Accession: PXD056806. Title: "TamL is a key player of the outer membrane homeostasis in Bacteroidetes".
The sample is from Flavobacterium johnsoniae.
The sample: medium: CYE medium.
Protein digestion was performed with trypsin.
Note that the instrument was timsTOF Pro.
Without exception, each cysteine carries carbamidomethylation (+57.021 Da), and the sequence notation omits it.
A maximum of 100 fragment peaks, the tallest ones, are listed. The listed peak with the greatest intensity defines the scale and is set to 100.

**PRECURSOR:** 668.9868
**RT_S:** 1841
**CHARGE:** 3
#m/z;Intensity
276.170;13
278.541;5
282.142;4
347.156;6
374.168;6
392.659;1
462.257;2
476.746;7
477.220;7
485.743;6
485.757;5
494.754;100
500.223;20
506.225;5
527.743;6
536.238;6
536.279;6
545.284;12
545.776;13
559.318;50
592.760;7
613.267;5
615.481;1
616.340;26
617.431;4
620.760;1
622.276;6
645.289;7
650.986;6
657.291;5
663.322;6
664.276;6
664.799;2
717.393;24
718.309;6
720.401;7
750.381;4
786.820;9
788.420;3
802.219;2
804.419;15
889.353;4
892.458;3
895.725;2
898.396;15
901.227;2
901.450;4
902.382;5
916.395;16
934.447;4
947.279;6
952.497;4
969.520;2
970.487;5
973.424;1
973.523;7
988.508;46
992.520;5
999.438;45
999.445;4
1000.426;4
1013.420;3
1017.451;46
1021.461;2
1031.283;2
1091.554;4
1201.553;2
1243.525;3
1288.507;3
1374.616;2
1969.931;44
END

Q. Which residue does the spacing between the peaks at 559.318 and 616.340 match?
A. gap=57.022; residue=glycine (G); residue mass=57.021

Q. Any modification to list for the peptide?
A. No, there is none to report.

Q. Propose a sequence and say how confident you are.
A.
1. KFDDPDPTTPSSTGPVSTR (0.99)

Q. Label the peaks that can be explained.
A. y5 (559.318) | y6 (616.340) | y7 (717.393) | y8 (804.419) | y10 (988.508) | y10^2 (494.754) | y11^2 (545.284) | y15^2 (750.381) | b2 (276.170) | b4 (506.225) | b6 (718.309) | b8 (916.395) | b9 (1017.451) | b11 (1201.553) | y10-18 (970.487) | y10-18^2 (485.757) | y11-18^2 (536.279) | b3-17 (374.168) | b8-18 (898.396) | b9-18 (999.445) | b9-17 (1000.426) | b9-18^2 (500.223) | b11-17^2 (592.760) | precursor-17^3 (663.322)

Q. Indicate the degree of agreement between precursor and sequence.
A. Error -2.5 ppm vs. calculated m/z 668.9885.

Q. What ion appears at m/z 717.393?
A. The peak at m/z 717.393 comes from y7, that is, the last 7 residues (TGPVSTR), charge 1+.